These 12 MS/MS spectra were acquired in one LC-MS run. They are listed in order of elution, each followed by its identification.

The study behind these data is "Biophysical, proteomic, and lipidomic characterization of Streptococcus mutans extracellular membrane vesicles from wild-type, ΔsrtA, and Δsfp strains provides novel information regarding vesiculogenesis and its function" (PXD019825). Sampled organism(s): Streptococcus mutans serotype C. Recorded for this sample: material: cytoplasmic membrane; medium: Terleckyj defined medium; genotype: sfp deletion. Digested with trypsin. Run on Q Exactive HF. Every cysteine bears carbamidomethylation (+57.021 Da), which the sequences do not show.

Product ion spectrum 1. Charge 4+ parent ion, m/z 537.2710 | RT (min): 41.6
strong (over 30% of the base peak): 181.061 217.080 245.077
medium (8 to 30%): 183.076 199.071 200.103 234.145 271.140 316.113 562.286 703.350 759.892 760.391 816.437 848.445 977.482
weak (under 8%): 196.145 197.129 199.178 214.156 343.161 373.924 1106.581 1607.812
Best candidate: DEAAQIIDNAKETGKAQESK
Match confidence: 90%
Next best: none found
Molecular formula: C88H148N26O36
Labelled peaks:
200.103,internal AQ
217.080,a2
234.145,y2
245.077,b2
271.140,internal AAQ
316.113,b3
343.161,internal IDN
562.286,y5
703.350,y13 2+
759.892,y14 2+
760.391,y14 2+ isotope
816.437,y15 2+
848.445,y8
977.482,y9

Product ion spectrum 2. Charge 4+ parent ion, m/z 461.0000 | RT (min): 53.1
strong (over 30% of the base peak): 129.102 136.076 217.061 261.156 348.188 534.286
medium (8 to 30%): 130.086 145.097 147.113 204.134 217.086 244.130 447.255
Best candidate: IDKFVKDAYNLSVSGGK
Match confidence: 90%
Next best: none found
Molecular formula: C83H133N21O26
Labelled peaks:
129.102,y1-H2O
130.086,y1-NH3
136.076,Y immonium
147.113,y1
204.134,y2
244.130,y3-NH3
261.156,y3
348.188,y4
447.255,y5
534.286,y6

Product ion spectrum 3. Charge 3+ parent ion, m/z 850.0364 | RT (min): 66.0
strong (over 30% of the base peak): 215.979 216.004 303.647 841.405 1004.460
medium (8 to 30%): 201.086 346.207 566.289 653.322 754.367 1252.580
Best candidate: EASTGFVNDGNGM[+15.9949]TFYSTSGYQAK
Match confidence: 90%
Next best: none found
Molecular formula: C109H158N28O41S
Labelled peaks:
201.086,b2
346.207,y3
566.289,y5
653.322,y6
754.367,y7
841.405,y8
1004.460,y9
1252.580,y11

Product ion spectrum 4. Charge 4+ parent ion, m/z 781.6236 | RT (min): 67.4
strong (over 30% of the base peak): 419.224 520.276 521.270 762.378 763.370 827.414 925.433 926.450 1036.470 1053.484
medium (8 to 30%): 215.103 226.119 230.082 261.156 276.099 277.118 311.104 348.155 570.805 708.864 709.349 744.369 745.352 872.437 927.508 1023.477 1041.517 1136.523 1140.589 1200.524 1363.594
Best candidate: ANKGNKDVVDVFEATTAYM[+15.9949]QYNQTGTNK
Match confidence: 90%
Next best: none found
Molecular formula: C133H207N37O48S
Labelled peaks:
215.103,internal DV
261.156,y2
276.099,internal M[+15.9949]Q
277.118,internal FE
311.104,internal YM[+15.9949]
348.155,internal FEA
419.224,y4
520.276,y5
521.270,b10 2+
570.805,b11 2+
708.864,b13 2+
744.369,b14 2+
745.352,y7-NH3
762.378,y7
872.437,b17-NH3 2+
925.433,y8
1036.470,y9-NH3
1041.517,b10
1053.484,y9
1136.523,y10-CH4SO
1140.589,b11
1200.524,y10
1363.594,y11

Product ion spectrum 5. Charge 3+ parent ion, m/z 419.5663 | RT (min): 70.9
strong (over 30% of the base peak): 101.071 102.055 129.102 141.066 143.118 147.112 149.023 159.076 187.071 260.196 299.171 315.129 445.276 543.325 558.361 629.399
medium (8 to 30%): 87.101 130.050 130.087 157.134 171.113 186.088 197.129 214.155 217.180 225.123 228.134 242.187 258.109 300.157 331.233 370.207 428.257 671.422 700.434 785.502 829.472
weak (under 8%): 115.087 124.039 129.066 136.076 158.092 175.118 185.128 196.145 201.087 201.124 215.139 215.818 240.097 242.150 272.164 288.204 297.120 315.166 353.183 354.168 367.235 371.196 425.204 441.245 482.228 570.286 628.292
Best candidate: GEQLEAAINALK
Match confidence: 99%
Next best: none found
Molecular formula: C54H93N15O19
Labelled peaks:
101.071,Q immonium
102.055,E immonium
129.102,y1-H2O
130.087,y1-NH3
147.112,y1
159.076,a2
187.071,b2
242.187,y2-H2O
260.196,y2
297.120,b3-H2O
299.171,internal AIN
315.129,b3
331.233,y3
370.207,internal AAIN
445.276,y4
558.361,y5
628.292,b6
629.399,y6
700.434,y7
829.472,y8

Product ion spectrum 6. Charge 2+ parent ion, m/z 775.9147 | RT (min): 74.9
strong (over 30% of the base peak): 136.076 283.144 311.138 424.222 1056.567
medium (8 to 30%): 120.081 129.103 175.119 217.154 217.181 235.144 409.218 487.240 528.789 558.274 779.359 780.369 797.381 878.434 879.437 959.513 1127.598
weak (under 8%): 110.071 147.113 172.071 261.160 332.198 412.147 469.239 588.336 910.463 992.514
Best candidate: YFLAPGSNIQEAIK
Match confidence: 90%
Next best: none found
Molecular formula: C72H111N17O21
Labelled peaks:
120.081,F immonium
129.103,y1-H2O
136.076,Y immonium
147.113,y1
261.160,internal FL
283.144,a2
311.138,b2
332.198,internal FLA
424.222,b3
469.239,internal PGSNI
528.789,y10 2+
588.336,y5
959.513,y9
1056.567,y10
1127.598,y11

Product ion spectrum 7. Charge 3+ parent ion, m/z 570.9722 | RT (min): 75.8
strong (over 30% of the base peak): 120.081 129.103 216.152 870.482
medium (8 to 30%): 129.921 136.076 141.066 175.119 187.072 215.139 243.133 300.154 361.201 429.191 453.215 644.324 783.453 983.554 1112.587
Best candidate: ADIDALELSGSTHLLR
Match confidence: 90%
Next best: none found
Molecular formula: C73H123N21O26
Labelled peaks:
175.119,y1
187.072,b2
300.154,b3
783.453,y7
870.482,y8
983.554,y9
1112.587,y10

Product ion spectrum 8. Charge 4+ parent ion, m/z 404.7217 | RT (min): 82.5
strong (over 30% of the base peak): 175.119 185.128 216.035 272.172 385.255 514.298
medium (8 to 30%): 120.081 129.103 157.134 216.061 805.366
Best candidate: LAAFDKIDDLELPR
Match confidence: 90%
Next best: none found
Molecular formula: C73H118N18O23
Labelled peaks:
120.081,F immonium
157.134,a2
175.119,y1
185.128,b2
272.172,y2
385.255,y3
514.298,y4

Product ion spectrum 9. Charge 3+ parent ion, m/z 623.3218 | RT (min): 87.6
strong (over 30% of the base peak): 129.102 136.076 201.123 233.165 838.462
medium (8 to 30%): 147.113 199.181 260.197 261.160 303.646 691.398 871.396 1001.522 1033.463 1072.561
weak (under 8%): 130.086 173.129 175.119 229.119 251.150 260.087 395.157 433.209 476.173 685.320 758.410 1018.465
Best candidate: FILSDGYAYFTSKDIK
Match confidence: 90%
Next best: none found
Molecular formula: C89H130N18O26
Labelled peaks:
129.102,y1-H2O
130.086,y1-NH3
136.076,Y immonium
147.113,y1
173.129,internal LS-CO
201.123,internal LS
229.119,internal DI
233.165,a2
260.087,internal SDG
260.197,y2
261.160,b2
691.398,y6
838.462,y7
1001.522,y8
1072.561,y9

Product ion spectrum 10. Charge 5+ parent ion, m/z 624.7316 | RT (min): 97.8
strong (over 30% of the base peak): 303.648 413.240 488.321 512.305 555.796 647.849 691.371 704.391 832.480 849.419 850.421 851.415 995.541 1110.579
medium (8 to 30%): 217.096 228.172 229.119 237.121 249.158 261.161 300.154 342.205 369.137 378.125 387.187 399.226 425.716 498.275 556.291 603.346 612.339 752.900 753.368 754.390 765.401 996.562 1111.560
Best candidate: AVVKKPDIYIFDDSFSALDYKTDSLLR
Match confidence: 90%
Next best: none found
Molecular formula: C144H223N33O44
Labelled peaks:
228.172,internal VK
229.119,internal DI
261.161,internal IF
300.154,internal ALD
387.187,internal SALD
488.321,y4
498.275,y8 2+
555.796,y9 2+
603.346,y5
612.339,y10 2+
647.849,y11 2+
691.371,y12 2+
704.391,y6
752.900,b13 2+
832.480,y7
995.541,y8
1110.579,y9

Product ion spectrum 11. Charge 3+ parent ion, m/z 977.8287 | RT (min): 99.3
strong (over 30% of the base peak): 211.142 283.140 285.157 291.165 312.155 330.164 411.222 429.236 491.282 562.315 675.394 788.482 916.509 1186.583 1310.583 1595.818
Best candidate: VVETMPNAM[+15.9949]FTVELENGHQILATVSGK
Match confidence: 90%
Next best: none found
Molecular formula: C127H207N33O42S2
Labelled peaks:
283.140,internal PNA
291.165,y3
312.155,internal VET-H2O
330.164,internal VET
411.222,b4-H2O
429.236,b4
491.282,y5
562.315,y6
675.394,y7
788.482,y8
1186.583,y22 2+
1595.818,y15

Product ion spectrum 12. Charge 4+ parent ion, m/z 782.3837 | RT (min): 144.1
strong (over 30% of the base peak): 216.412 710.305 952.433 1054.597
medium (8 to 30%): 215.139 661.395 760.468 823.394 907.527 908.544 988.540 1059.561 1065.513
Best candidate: DHNTELLELFEAEDGDMIFFVTGSLKR
Match confidence: 90%
Next best: none found
Molecular formula: C139H212N34O46S
Labelled peaks:
661.395,y6
710.305,b6
760.468,y7
823.394,b7
907.527,y8
952.433,b8
1054.597,y9
1065.513,b9